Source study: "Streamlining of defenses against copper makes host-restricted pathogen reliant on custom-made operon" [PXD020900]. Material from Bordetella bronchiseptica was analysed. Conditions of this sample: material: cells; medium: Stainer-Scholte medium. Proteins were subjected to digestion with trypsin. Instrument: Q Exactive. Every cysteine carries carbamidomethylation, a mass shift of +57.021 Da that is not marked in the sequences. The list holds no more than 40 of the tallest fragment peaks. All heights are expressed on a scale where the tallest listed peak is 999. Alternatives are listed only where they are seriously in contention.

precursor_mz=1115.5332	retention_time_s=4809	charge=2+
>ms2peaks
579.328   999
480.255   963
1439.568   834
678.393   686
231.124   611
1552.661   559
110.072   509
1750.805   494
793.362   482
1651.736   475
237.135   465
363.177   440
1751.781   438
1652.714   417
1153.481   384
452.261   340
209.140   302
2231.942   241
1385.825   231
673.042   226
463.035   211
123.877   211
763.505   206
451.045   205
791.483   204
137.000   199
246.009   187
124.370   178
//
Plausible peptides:
  DKHVVVIGGGDTGSDCVGTSNR, 90%
Mods: only the fixed ones; Theoretical neutral mass: 2229.0444 Da; Error: +3.3 ppm; Intensity explained: 70%; Bond coverage: 6 of 21; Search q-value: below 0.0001; Source protein: Glutamate synthase [NADPH] small chain (BB4841, A0A0H3LRU8); Organism: Bordetella bronchiseptica; Residues whose order the peaks leave open: D1-V4, G8-D11, T12-D15, C16-R22
Peak identities: Imm-H = 110.072, int. HV-CO = 209.140, int. HV = 237.135, b3-H2O = 363.177, a4 = 452.261, b4 = 480.255, b5 = 579.328, b6 = 678.393, b7 = 791.483, y7 = 793.362, y11 = 1153.481, y15 = 1439.568, y16 = 1552.661, y17 = 1651.736, y18 = 1750.805